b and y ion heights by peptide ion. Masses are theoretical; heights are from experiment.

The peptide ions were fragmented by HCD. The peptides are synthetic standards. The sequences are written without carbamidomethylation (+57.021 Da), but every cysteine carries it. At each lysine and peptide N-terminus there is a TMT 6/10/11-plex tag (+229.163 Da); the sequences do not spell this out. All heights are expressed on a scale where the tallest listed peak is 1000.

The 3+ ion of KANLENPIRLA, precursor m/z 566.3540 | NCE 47
203.139 <70> <y2>
285.192 <20> <y5(2+)>
294.218 <200> <b1(2+)>
329.736 <160> <b2(2+)>
342.214 <200> <y6(2+)>
359.240 <150> <y3>
386.758 <1000> <b3(2+)>
443.300 <400> <b4(2+)>
472.324 <60> <y4>
507.821 <980> <b5(2+)>
564.843 <870> <b6(2+)>
569.377 <320> <y5>
587.428 <70> <b1>
613.369 <40> <b7(2+)>
658.465 <20> <b2>
669.911 <20> <b8(2+)>
683.420 <230> <y6>
772.508 <100> <b3>
812.462 <60> <y7>
885.592 <20> <b4>
925.547 <40> <y8>
1014.635 <30> <b5>
1039.589 <50> <y9>
1110.627 <70> <y10>
1128.678 <40> <b6>

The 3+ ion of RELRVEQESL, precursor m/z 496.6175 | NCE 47
132.102 <649> <y1>
193.639 <134> <b1(2+)>
219.134 <247> <y2>
258.161 <103> <b2(2+)>
314.703 <52> <b3(2+)>
386.271 <144> <b1>
392.753 <299> <b4(2+)>
442.287 <82> <b5(2+)>
506.809 <1000> <b6(2+)>
515.314 <330> <b2>
570.838 <247> <b7(2+)>
628.398 <103> <b3>
635.359 <82> <b8(2+)>

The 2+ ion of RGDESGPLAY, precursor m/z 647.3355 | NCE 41
182.081 <290> <y1>
253.118 <70> <y2>
386.271 <50> <b1>
387.701 <90> <b5(2+)>
416.212 <620> <b6(2+)>
443.293 <20> <b2>
463.255 <10> <y4>
464.738 <1000> <b7(2+)>
521.280 <210> <b8(2+)>
556.799 <30> <b9(2+)>
558.320 <190> <b3>
687.362 <80> <b4>
774.394 <70> <b5>
831.416 <780> <b6>
928.469 <50> <b7>
1041.553 <60> <b8>
1112.590 <10> <b9>

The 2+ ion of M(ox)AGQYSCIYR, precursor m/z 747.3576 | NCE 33
175.119 <1000> <y1>
338.182 <140> <y2>
377.206 <390> <b1>
448.243 <100> <b2>
451.266 <80> <y3>
505.264 <90> <b3>
611.297 <130> <y4>
633.323 <220> <b4>
698.329 <180> <y5>
796.386 <110> <b5>
861.392 <160> <y6>
883.418 <90> <b6>
989.451 <100> <y7>
1043.449 <200> <b7>
1046.472 <350> <y8>
1117.510 <570> <y9>
1156.533 <100> <b8>

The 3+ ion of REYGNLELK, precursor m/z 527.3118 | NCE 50
193.639 <260> <b1(2+)>
258.161 <140> <b2(2+)>
339.692 <50> <b3(2+)>
368.203 <120> <b4(2+)>
376.276 <1000> <y1>
386.271 <190> <b1>
425.224 <470> <b5(2+)>
481.766 <60> <b6(2+)>
489.360 <640> <y2>
515.314 <60> <b2>
546.288 <50> <b7(2+)>
618.402 <190> <y3>
678.377 <50> <b3>
735.399 <170> <b4>
849.442 <510> <b5>
962.526 <30> <b6>
1091.568 <50> <b7>

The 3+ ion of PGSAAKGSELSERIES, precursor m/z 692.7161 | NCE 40
106.050 <67> <y1>
384.244 <167> <b2>
471.276 <200> <b3>
485.808 <233> <b6(2+)>
504.278 <467> <y4>
514.319 <233> <b7(2+)>
542.314 <267> <b4>
557.835 <133> <b8(2+)>
613.351 <267> <b5>
622.356 <1000> <b9(2+)>
678.898 <467> <b10(2+)>
720.352 <133> <y6>
722.414 <400> <b11(2+)>
732.399 <133> <y11(2+)>
767.917 <100> <y12(2+)>
786.935 <500> <b12(2+)>
803.436 <200> <y13(2+)>
833.436 <300> <y7>
846.952 <133> <y14(2+)>
875.463 <167> <y15(2+)>
962.479 <300> <y8>
1106.532 <233> <y10>